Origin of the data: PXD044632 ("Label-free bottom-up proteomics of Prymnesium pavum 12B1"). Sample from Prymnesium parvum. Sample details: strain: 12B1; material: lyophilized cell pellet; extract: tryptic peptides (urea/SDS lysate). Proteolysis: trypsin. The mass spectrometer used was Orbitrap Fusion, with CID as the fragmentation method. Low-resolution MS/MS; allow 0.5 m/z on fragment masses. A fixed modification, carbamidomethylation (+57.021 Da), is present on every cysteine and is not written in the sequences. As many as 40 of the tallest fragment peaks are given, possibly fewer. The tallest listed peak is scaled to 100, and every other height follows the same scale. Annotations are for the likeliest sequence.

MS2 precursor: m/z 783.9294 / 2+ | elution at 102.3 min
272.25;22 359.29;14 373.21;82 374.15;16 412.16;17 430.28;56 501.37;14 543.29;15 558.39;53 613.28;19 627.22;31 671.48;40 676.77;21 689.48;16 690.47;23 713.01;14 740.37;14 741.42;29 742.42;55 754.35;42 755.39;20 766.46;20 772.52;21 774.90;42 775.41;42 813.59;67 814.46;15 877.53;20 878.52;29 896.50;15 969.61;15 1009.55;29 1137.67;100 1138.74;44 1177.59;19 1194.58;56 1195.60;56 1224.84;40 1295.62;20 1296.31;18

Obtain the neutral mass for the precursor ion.
By the relation M = (m/z − 1.00728) × 2, M is 1565.844 Da.

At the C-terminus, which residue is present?
Residue: arginine (R).

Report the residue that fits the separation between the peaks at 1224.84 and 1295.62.
The gap comes to 70.78. The residue that fits is alanine (A), residue mass 71.04.

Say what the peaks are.
359.29 [y3 +LAR], 501.37 [y5 +AA], 558.39 [y6 +G], 671.48 [y7 +L], 742.42 [y8 +A], 813.59 [y9 +A], 969.61 [y11 +GV], 1224.84 [y14 +SPA], 613.28 [y14^2+], 1295.62 [y15 +A], 272.25 [b3 +DVG], 754.35 [b9], 896.50 [b11 +AA], 1009.55 [b12 +L], 412.16 [b5-H2O], 878.52 [b11-H2O], 430.28 [b5 or y4], 1137.67 [y13 or b14], 775.41 [prec-H2O^2+], 755.39 [b9 isotope], 814.46 [y9 isotope]

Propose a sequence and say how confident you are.
DVGASPAGVAALGAALAR, 0.99